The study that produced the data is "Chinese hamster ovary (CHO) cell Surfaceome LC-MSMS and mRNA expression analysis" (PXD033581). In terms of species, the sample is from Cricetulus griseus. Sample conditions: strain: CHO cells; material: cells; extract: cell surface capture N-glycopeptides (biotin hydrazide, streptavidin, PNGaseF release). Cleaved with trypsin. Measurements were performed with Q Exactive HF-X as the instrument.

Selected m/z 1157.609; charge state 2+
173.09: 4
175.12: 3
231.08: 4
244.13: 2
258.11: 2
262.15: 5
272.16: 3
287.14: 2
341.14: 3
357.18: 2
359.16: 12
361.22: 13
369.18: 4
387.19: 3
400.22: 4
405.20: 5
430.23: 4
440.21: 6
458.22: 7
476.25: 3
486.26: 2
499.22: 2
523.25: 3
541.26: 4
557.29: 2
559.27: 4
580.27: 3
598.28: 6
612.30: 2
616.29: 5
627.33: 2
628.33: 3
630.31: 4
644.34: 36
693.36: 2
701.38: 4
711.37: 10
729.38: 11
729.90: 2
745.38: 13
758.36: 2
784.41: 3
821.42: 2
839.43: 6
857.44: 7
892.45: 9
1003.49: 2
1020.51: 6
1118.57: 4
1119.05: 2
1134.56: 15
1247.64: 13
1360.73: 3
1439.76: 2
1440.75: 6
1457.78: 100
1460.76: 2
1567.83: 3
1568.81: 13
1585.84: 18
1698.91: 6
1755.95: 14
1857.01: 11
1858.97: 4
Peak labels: y1 +R 175.12, y2 +S 262.15, y3 +V 361.22, y4 +N[+0.9840] 476.25, y6 +PA 644.34, y7 +T 745.38, y8 +F 892.45, y9 +Q 1020.51, y10 +N 1134.56, y11 +L 1247.64, y12 +I 1360.73, y13 +P 1457.78, y14 +Q 1585.84, y15 +L 1698.91, y16 +G 1755.95, b2 +TA 173.09, b3 +A 244.13, b4 +D 359.16, b5 +V 458.22, b6 +T 559.27, b7 +G 616.29, b8 +L 729.38, b9 +Q 857.44, y9-NH3 1003.49, y13-H2O 1439.76, y13-NH3 1440.75, y14-H2O 1567.83, y14-NH3 1568.81, y14-H2O²⁺ 784.41, b4-H2O 341.14, b5-H2O 440.21, b6-H2O 541.26, b7-H2O 598.28, b8-H2O 711.37, b9-H2O 839.43, a5 430.23, a8 701.38, int. AAD 258.11, int. TGL 272.16, int. AADV 357.18, int. ADVT 387.19, int. TGLQ 400.22
Call: TAADVTGLQPILNQFTPAN[+0.9840]VSR
Probability correct: 99%
Modified residues: deamidation on N19; Chemical formula: C101H164N28O34; Calculated mass: 2313.1965 Da; Intensity explained: 85%; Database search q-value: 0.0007